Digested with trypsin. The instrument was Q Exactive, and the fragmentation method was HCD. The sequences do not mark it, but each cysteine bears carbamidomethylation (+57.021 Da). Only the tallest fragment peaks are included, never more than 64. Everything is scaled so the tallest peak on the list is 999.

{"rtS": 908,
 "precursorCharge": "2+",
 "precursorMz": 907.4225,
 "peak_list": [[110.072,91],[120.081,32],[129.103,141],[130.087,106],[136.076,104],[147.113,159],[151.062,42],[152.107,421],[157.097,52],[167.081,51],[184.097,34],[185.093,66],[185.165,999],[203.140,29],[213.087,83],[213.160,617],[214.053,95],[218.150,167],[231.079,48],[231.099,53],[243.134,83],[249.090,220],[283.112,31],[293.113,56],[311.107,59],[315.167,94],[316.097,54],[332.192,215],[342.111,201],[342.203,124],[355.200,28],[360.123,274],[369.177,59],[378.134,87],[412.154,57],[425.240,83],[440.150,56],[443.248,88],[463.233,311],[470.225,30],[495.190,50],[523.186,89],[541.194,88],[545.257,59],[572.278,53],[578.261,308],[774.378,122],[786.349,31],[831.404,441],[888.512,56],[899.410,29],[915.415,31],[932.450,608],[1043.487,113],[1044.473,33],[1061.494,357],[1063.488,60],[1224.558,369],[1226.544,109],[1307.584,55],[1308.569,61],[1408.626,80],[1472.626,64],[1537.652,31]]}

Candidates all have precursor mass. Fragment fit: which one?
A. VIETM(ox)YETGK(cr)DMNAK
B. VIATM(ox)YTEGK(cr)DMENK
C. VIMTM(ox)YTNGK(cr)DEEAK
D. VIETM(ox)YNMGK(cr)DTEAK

Candidate A. Matches (b and y ions) = 13 for A, 2 for B, 3 for C and 8 for D.

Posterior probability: 0.99
Peaks accounted for: 129.10 y1-H2O, 130.09 y1-NH3, 136.08 Imm-Y, 147.11 y1, 185.17 a2, 213.09 int. ET-H2O, 213.16 b2, 218.15 y2, 231.08 int. TM(ox)-H2O, 231.10 int. ET, 243.13 int. IE, 249.09 int. TM(ox), 283.11 int. M(ox)Y-CO, 293.11 int. YE, 311.11 int. M(ox)Y, 315.17 y3-NH3, 332.19 y3, 342.20 b3, 355.20 int. TGK(cr), 360.12 int. ETM(ox)-H2O, 369.18 int. GK(cr)D, 378.13 int. ETM(ox), 412.15 int. TM(ox)Y, 425.24 b4-H2O, 440.15 int. M(ox)YE, 443.25 b4, 463.23 y4, 470.23 int. TGK(cr)D, 541.19 int. ETM(ox)Y, 572.28 b5-H2O, 578.26 y5, 774.38 y6, 831.40 y7, 915.42 y8-NH3, 932.45 y8, 1043.49 y9-H2O, 1044.47 y9-NH3, 1061.49 y9, 1224.56 y10